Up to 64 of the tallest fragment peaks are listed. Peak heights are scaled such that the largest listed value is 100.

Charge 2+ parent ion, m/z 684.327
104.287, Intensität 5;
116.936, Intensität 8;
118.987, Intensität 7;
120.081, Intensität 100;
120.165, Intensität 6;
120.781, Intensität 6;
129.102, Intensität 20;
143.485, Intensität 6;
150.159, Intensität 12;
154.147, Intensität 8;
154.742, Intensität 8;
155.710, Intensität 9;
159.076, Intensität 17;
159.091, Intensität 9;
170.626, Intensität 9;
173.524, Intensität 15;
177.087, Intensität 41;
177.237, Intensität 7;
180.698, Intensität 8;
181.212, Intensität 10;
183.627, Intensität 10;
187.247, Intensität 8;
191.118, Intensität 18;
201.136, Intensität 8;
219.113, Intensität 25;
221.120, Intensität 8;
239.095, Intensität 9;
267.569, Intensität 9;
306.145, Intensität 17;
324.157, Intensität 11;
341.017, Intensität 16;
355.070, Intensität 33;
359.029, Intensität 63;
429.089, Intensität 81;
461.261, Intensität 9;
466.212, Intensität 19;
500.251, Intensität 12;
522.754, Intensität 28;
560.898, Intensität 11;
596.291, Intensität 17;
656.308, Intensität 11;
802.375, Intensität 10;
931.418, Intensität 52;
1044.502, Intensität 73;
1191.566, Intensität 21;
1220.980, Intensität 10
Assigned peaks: y2 +AS (177.087) | y3 +F (324.157) | b7 (802.375) | b8 +E (931.418) | b8++ (466.212) | b9 +L (1044.502) | b9++ (522.754) | b10 +F (1191.566) | b10++ (596.291) | y2-H2O (159.076) | y3-H2O (306.145) | FA-CO internal (191.118) | FA internal (219.113) | immonium F (120.081) | immonium W (159.091)
Peptide: KAADETWELFAS [medium]
Neutral mass: 1366.639 Da

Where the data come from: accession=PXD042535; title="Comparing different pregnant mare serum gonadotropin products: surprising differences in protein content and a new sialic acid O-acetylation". Organism of origin: Equus caballus. Experimental condition: material: pregnant mare serum gonadotropin product; product: company C. Proteins were subjected to digestion with trypsin. MS instrument: Q Exactive.